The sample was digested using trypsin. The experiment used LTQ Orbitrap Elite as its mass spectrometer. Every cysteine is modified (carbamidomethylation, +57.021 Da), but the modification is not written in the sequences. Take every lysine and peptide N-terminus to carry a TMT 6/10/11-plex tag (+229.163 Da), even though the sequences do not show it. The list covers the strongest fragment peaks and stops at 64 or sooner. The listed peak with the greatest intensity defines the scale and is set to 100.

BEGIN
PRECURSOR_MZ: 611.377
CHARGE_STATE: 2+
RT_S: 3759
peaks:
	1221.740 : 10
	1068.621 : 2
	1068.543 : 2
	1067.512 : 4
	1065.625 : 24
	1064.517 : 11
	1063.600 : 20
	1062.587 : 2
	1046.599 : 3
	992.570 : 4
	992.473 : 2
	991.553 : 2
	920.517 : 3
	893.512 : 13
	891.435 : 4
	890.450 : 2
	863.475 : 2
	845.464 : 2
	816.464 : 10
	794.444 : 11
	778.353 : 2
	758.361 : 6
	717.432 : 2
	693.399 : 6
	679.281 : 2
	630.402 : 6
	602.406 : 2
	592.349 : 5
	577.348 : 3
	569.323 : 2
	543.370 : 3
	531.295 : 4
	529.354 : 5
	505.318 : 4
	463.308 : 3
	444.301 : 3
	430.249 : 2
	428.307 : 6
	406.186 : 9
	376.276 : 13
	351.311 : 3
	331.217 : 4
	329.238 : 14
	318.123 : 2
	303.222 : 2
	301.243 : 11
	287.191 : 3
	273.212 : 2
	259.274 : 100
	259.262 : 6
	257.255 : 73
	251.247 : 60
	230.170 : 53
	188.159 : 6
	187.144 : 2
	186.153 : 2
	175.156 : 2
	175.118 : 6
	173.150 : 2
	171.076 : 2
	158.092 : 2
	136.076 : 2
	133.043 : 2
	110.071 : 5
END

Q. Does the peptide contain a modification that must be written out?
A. The answer is no.

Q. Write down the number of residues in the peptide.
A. A total of 7 residues.

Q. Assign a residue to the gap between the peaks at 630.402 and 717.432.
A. Observed 87.030, residue mass 87.032, matched to serine (S).

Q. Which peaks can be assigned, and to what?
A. 376.276 is y1+, 505.318 is y2+, 592.349 is y3+, 693.399 is y4+, 794.444 is y5+, 893.512 is y6+, 329.238 is b1+, 428.307 is b2+, 529.354 is b3+, 630.402 is b4+, 717.432 is b5+, 301.243 is a1+, 602.406 is a4+, 1221.740 is precursor+, 230.170 is intact tag

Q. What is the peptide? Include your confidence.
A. VVTTSEK (near certain, 99%)
Likely interfering peptide: TIVSADACR/2 at m/z 611.33, with 175.118 is y1+, 406.186 is y3+, 444.301 is b2+, 543.370 is b3+, 679.281 is y6+, 778.353 is y7+, 816.464 is b6+, 891.435 is y8+